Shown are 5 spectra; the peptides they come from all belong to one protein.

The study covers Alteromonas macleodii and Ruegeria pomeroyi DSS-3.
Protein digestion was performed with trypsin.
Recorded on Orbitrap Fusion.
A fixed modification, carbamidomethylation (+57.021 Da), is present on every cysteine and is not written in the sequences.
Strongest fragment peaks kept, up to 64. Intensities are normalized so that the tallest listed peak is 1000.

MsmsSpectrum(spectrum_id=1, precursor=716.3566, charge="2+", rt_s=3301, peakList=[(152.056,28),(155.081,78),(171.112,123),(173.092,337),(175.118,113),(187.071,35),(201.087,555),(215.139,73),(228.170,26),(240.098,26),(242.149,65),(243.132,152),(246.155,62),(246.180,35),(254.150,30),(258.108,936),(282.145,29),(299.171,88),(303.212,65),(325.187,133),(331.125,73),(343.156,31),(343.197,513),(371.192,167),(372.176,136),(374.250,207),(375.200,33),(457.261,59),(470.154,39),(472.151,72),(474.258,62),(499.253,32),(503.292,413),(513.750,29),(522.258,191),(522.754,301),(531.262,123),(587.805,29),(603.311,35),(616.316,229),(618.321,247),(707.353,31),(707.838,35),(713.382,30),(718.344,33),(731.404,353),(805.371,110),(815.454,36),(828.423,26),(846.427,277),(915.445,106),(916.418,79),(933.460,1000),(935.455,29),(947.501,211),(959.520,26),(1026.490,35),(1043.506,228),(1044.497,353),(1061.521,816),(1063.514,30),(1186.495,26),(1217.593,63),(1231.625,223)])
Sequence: AEGIQSDLDEARK
P(correct): 99%
Matched peaks:
mz,ion
303.21,y2+
374.25,y3+
503.29,y4+
618.32,y5+
731.40,y6+
846.43,y7+
933.46,y8+
1061.52,y9+
531.26,y9++
587.81,y10++
1231.63,y11+
616.32,y11++
201.09,b2+
258.11,b3+
371.19,b4+
499.25,b5+
828.42,y7-H2O+
915.45,y8-H2O+
1043.51,y9-H2O+
1044.50,y9-NH3+
522.26,y9-H2O++
522.75,y9-NH3++
240.10,b3-H2O+
173.09,a2+
343.20,a4+
707.35,precursor-H2O++
707.84,precursor-NH3++
171.11,int(GI)
187.07,int(EG)
242.15,int(IQ)
299.17,int(GIQ)
331.13,int(QSD)

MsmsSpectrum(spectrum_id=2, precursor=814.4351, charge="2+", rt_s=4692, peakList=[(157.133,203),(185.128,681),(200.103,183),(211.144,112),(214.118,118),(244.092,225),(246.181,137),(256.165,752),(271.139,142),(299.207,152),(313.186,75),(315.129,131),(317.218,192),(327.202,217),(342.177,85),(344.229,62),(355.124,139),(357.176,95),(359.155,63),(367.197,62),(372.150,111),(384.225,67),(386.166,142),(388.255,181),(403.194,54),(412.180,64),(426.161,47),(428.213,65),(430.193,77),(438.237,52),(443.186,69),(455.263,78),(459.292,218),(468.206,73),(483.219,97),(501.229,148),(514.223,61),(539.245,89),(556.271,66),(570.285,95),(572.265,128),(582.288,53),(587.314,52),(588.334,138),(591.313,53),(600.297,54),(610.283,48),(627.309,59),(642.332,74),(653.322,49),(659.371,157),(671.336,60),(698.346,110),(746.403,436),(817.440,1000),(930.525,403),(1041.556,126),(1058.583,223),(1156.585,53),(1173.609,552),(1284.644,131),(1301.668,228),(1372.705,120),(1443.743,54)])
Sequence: LAAAQDQIASAEAAAVK
P(correct): 99%
Matched peaks:
mz,ion
246.18,y2+
317.22,y3+
388.26,y4+
459.29,y5+
588.33,y6+
659.37,y7+
746.40,y8+
817.44,y9+
930.53,y10+
1058.58,y11+
1173.61,y12+
587.31,y12++
1301.67,y13+
1372.71,y14+
1443.74,y15+
185.13,b2+
256.17,b3+
327.20,b4+
455.26,b5+
570.29,b6+
698.35,b7+
299.21,y3-H2O+
1041.56,y11-NH3+
1156.59,y12-NH3+
1284.64,y13-NH3+
642.33,y13-H2O++
438.24,b5-NH3+
157.13,a2+
200.10,int(AQ)
214.12,int(AAA)
244.09,int(QD)
271.14,int(AAQ)
313.19,int(QIA)
315.13,int(AQD)
342.18,int(AAAQ)
357.18,int(DQI)
359.16,int(ASAE)
372.15,int(QDQ)
386.17,int(AAQD)
428.21,int(DQIA)
443.19,int(AQDQ)

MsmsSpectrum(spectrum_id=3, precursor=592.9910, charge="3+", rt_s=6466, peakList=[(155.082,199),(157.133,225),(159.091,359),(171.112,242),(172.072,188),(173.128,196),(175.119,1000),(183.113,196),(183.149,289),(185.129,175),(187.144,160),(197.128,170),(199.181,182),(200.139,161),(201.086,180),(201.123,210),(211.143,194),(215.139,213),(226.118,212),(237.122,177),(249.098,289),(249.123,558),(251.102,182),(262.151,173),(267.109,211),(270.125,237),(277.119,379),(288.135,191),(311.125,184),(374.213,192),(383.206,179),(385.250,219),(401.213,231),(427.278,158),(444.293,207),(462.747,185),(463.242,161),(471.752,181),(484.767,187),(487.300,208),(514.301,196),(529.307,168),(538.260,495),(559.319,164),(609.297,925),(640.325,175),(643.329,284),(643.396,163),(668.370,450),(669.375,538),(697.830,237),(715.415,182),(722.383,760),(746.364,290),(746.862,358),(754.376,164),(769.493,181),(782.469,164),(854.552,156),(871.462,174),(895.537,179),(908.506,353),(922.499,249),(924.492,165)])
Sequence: KLREEAQSLLASFER
P(correct): 99%
Matched peaks:
mz,ion
175.12,y1+
226.12,y3++
538.26,y4+
609.30,y5+
722.38,y6+
922.50,y8+
471.75,b8++
924.49,b8-H2O+
462.75,b8-H2O++
463.24,b8-NH3++

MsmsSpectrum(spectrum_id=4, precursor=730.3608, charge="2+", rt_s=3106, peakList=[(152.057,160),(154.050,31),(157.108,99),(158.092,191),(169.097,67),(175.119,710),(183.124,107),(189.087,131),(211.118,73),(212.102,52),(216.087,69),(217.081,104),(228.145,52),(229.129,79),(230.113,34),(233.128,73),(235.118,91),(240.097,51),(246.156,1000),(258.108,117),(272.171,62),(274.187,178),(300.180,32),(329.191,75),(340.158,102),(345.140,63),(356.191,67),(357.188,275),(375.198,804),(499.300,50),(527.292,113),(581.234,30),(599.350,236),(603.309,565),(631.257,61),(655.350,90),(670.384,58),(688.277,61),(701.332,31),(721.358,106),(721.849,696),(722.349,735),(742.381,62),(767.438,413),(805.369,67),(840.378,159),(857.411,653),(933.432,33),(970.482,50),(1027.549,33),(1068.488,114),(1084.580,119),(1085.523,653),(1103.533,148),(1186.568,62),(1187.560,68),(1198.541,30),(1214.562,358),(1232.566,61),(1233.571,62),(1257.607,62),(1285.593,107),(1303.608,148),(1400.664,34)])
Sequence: RAEGIQSDLDEAR
P(correct): 99%
Matched peaks:
mz,ion
175.12,y1+
246.16,y2+
375.20,y3+
603.31,y5+
805.37,y7+
933.43,y8+
1103.53,y10+
1232.57,y11+
1303.61,y12+
228.15,b2+
357.19,b3+
527.29,b5+
655.35,b6+
742.38,b7+
857.41,b8+
1085.52,b10+
1214.56,b11+
1285.59,b12+
157.11,y1-H2O+
158.09,y1-NH3+
229.13,y2-NH3+
211.12,b2-NH3+
340.16,b3-NH3+
840.38,b8-NH3+
1068.49,b10-NH3+
329.19,a3+
499.30,a5+
1186.57,a11+
1257.61,a12+
721.36,precursor-H2O++
721.85,precursor-NH3++
240.10,int(AEG-H2O)
258.11,int(AEG)
722.35,precursor-NH3++ iso1
1233.57,y11+ iso1

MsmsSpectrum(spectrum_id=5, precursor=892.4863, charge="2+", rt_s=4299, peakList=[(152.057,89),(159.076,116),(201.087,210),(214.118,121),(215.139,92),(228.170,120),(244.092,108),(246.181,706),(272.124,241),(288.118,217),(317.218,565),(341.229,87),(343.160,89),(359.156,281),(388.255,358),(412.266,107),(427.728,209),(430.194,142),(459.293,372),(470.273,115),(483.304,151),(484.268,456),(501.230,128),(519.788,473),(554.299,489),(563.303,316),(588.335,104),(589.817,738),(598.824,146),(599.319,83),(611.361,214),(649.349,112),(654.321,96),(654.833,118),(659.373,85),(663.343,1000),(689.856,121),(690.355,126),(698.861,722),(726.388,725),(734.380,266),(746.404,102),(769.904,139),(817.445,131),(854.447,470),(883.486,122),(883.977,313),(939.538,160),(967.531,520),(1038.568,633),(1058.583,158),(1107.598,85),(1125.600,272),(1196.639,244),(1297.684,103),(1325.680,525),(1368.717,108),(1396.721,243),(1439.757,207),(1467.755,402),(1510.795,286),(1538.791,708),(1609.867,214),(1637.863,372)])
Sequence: RLAAAQDQIASAEAAAVK
P(correct): 99%
Matched peaks:
mz,ion
246.18,y2+
317.22,y3+
388.26,y4+
459.29,y5+
588.34,y6+
659.37,y7+
746.40,y8+
817.45,y9+
1058.58,y11+
341.23,b3+
412.27,b4+
483.30,b5+
611.36,b6+
726.39,b7+
854.45,b8+
967.53,b9+
484.27,b9++
1038.57,b10+
519.79,b10++
1125.60,b11+
563.30,b11++
1196.64,b12+
598.82,b12++
1325.68,b13+
663.34,b13++
1396.72,b14+
698.86,b14++
1467.76,b15+
734.38,b15++
1538.79,b16+
769.90,b16++
1637.86,b17+
228.17,y2-H2O+
1609.87,y17-H2O+
1107.60,b11-H2O+
554.30,b11-H2O++
589.82,b12-H2O++
654.83,b13-NH3++
689.86,b14-H2O++
690.36,b14-NH3++
939.54,a9+
1297.68,a13+
1368.72,a14+
1439.76,a15+
1510.80,a16+
883.49,precursor-H2O++
883.98,precursor-NH3++
159.08,int(AS)
201.09,int(AE)
214.12,int(AAA)
244.09,int(QD)
272.12,int(AEA)
288.12,int(SAE)
343.16,int(AEAA)
359.16,int(ASAE)

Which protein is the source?
ATP synthase subunit b (atpF, Q5LNH2, Ruegeria pomeroyi).

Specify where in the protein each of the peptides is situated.
RAEGIQSDLDEAR (65-77), AEGIQSDLDEARK (66-78), KLREEAQSLLASFER (78-92), RLAAAQDQIASAEAAAVK (130-147), LAAAQDQIASAEAAAVK (131-147).

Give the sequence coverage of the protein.
They cover 24% of the protein, 46 of its 190 residues.